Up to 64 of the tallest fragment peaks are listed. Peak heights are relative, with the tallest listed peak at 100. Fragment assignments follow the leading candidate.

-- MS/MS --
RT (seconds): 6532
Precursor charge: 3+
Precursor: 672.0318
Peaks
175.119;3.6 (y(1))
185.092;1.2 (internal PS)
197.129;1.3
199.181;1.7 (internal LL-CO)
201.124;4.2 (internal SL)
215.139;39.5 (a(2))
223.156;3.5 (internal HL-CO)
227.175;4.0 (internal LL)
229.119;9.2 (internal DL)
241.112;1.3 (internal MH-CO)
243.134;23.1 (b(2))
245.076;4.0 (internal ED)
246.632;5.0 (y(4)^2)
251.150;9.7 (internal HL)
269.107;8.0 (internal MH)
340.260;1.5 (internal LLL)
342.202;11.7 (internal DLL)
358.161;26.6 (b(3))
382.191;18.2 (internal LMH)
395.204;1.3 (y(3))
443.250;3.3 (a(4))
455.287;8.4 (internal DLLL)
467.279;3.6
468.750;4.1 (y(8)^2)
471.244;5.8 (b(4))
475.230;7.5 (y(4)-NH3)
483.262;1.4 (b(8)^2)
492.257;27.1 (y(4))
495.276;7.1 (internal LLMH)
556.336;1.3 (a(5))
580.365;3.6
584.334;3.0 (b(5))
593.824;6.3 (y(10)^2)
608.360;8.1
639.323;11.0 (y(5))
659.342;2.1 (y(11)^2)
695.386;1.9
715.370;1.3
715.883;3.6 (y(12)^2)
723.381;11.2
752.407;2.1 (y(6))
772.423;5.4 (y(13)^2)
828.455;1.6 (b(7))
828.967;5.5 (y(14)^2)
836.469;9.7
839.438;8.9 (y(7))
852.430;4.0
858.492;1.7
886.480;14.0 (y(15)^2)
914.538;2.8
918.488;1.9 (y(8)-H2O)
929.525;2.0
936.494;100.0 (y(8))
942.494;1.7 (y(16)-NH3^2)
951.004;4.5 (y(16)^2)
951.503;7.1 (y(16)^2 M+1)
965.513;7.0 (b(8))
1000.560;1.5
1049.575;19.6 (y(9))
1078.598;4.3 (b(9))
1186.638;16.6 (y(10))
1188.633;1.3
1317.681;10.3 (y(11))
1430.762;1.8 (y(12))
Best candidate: LEDLLLMHLPSLFPGYR
Match probability: 0.99
Modified residues: none
Explained intensity: 90%
Taxon: Paracoccus denitrificans
Order taken from the database: G15-Y16

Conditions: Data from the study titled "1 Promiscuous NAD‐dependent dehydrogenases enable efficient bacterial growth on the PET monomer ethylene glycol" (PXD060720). Sample from Paracoccus denitrificans SD1. Experimental condition: material: cells. The proteins were cleaved with trypsin. Setup: Orbitrap Exploris 480, HCD.